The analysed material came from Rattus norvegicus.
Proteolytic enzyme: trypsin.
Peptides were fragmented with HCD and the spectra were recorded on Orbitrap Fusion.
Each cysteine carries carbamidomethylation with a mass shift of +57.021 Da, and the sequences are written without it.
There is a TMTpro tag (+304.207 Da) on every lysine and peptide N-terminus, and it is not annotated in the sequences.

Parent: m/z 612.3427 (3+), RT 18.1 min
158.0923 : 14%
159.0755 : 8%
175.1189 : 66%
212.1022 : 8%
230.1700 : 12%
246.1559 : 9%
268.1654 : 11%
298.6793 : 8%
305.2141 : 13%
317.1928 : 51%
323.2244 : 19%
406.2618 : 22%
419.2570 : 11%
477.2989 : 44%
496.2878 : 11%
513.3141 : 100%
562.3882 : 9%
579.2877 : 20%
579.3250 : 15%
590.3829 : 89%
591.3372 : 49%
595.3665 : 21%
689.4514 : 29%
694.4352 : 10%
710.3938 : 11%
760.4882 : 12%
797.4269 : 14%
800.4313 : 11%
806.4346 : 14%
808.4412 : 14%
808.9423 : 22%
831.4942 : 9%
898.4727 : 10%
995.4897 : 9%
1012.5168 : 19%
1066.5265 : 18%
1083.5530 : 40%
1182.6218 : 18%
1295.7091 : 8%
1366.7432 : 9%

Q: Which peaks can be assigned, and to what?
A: y1 +R at 175.12, y5 at 595.37, y6 +V at 694.44, y7 +H at 831.49, b1 +N at 419.26, b2 +C at 579.29, y1-NH3 at 158.09, whole tag at 305.21

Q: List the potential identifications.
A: NCPTVQHVLVAHR - fairly confident, 90%

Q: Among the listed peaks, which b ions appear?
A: b1 and b2.

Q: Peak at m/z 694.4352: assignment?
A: m/z 694.4352 corresponds to y6, i.e. the last 6 residues (VLVAHR), charge 1+.

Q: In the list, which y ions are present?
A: y1, y5, y6 and y7.